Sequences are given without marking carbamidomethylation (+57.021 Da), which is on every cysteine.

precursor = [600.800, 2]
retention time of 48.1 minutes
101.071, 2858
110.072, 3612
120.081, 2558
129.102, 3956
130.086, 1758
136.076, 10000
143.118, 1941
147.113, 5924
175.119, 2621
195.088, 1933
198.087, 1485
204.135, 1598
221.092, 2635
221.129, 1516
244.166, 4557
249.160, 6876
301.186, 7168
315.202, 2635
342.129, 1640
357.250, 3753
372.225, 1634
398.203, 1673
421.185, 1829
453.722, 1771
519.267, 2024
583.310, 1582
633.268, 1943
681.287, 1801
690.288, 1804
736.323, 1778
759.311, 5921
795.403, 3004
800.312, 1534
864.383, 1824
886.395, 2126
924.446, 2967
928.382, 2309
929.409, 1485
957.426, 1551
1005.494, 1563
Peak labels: 147.11: y1 +K; 244.17: y2 +P; 315.20: y3 +A; 795.40: y7; 398.20: y7²⁺; 924.45: y8 +E; 519.27: y9²⁺ +L; 886.40: b7; 957.43: b8 +A; 129.10: y1-H2O; 130.09: y1-NH3; 453.72: y8-H2O²⁺; 249.16: a2; 110.07: imm(H); 136.08: imm(Y)
Assignment: YLEHDIDAPK
Estimated confidence: 99%
Modifications: none
Elemental formula: C54H81N13O18
Explained intensity: 48%
Backbone bonds with an ion: 6 of 9
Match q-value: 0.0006
Measured neutral mass: 1199.585 Da
Residues whose order the peaks leave open: H4-D7

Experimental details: The proteins had been digested by trypsin. Fragmentation was done with HCD.